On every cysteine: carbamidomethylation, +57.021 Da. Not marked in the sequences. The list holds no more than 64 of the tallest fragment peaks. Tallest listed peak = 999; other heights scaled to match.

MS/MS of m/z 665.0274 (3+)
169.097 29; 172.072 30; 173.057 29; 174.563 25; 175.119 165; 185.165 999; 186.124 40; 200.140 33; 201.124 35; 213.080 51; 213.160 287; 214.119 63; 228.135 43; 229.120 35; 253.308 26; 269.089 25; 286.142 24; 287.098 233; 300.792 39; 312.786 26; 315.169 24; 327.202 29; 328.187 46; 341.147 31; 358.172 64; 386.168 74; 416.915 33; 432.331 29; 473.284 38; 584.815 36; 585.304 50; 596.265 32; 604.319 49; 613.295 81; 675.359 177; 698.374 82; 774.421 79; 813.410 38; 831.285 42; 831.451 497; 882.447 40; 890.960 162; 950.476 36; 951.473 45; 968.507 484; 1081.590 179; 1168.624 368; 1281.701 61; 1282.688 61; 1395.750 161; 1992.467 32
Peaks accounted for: 172.07 = internal GN, 173.06 = internal DG, 175.12 = y1, 185.17 = a2, 186.12 = internal NV-CO, 200.14 = internal NL-CO, 201.12 = internal LS, 213.16 = b2, 214.12 = internal NV, 228.14 = internal NL, 229.12 = internal LD, 287.10 = internal DGN, 315.17 = internal NLS, 327.20 = internal VNL, 328.19 = b3, 386.17 = internal DGNV, 473.28 = y4, 584.82 = y11^2, 604.32 = y5, 675.36 = y6, 698.37 = y13^2, 774.42 = y7, 831.45 = y8, 882.45 = y17-NH3^2, 890.96 = y17^2, 951.47 = y9-NH3, 968.51 = y9, 1081.59 = y10, 1168.62 = y11, 1281.70 = y12, 1395.75 = y13
Rank 1: VLDGNVNLSLHGVAMNAIR (99%)
Formula: C85H145N27O26S | Theoretical neutral mass: 1992.0575 Da | Precursor mass error: +1.4 ppm | Backbone bonds with an ion: 13 of 18 | Species: Rattus norvegicus | Precursor neutral mass: 1992.060 Da

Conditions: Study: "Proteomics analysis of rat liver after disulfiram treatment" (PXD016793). The material is from Rattus norvegicus. Cleavage enzyme: trypsin. Spectra were acquired by HCD fragmentation; the instrument was Q Exactive.